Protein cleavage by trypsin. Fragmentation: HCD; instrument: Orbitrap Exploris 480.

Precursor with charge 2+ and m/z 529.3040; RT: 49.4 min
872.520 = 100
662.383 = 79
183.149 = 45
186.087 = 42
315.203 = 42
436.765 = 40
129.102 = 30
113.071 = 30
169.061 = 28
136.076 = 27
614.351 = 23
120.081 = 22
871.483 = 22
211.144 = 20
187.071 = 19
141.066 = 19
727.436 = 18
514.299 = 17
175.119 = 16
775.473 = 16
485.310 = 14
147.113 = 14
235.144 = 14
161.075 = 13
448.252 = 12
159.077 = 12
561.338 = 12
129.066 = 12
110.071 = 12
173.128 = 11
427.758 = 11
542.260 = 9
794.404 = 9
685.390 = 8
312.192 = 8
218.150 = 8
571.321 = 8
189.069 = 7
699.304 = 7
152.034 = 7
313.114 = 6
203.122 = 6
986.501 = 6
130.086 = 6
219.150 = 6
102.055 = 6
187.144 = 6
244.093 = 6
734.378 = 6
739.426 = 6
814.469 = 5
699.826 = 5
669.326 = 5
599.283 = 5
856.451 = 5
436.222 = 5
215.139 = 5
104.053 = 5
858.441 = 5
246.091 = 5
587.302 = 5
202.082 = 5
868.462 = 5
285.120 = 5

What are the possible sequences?
#1 GQPITLTATR, probability 0.99

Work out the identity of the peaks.
b2-NH3 at 169.061; y1 at 175.119; b2 at 186.087; int PIT at 312.192; y8-H2O^2 at 427.758; y8^2 at 436.765; y4 at 448.252; y5 at 561.338; y6 at 662.383; y7 at 775.473; y8 at 872.520

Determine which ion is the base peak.
The signal at m/z 872.520 is annotated y8: the last 8 residues (PITLTATR), charge 1+.

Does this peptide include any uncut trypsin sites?
No missed cleavages.